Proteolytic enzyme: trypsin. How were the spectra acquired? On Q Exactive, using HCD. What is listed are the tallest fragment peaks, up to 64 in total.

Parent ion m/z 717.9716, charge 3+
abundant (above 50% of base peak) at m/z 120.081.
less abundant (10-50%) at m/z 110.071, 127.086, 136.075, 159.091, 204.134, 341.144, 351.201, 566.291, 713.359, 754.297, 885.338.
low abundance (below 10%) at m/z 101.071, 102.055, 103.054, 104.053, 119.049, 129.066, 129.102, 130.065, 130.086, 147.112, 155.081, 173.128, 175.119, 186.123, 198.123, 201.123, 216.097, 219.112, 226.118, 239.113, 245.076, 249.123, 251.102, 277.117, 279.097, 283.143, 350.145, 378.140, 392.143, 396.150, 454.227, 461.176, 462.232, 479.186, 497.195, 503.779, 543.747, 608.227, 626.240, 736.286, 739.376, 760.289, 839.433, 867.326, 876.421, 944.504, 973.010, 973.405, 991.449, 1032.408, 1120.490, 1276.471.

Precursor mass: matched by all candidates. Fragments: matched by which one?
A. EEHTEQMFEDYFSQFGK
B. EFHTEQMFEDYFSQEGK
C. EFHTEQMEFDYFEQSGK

A = EEHTEQMFEDYFSQFGK.

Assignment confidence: 99%
Assignments: 101.071 [immonium Q], 102.055 [a1], 104.053 [immonium M], 110.071 [immonium H], 120.081 [immonium F], 129.102 [y1-H2O], 130.086 [y1-NH3], 136.075 [immonium Y], 147.112 [y1], 186.123 [y2-H2O], 204.134 [y2], 216.097 [SQ internal], 239.113 [HT internal], 245.076 [ED internal], 249.123 [FE-CO internal], 251.102 [DY-CO internal], 277.117 [FE internal], 279.097 [DY internal], 351.201 [y3], 378.140 [b3-H2O], 392.143 [FED internal], 396.150 [b3], 462.232 [y4-NH3], 479.186 [b4-H2O], 497.195 [b4], 566.291 [y5], 608.227 [b5-H2O], 626.240 [b5], 713.359 [y6], 736.286 [b6-H2O], 754.297 [b6], 867.326 [b7-H2O], 876.421 [y7], 885.338 [b7], 991.449 [y8], 1032.408 [b8], 1120.490 [y9], 1276.471 [b10]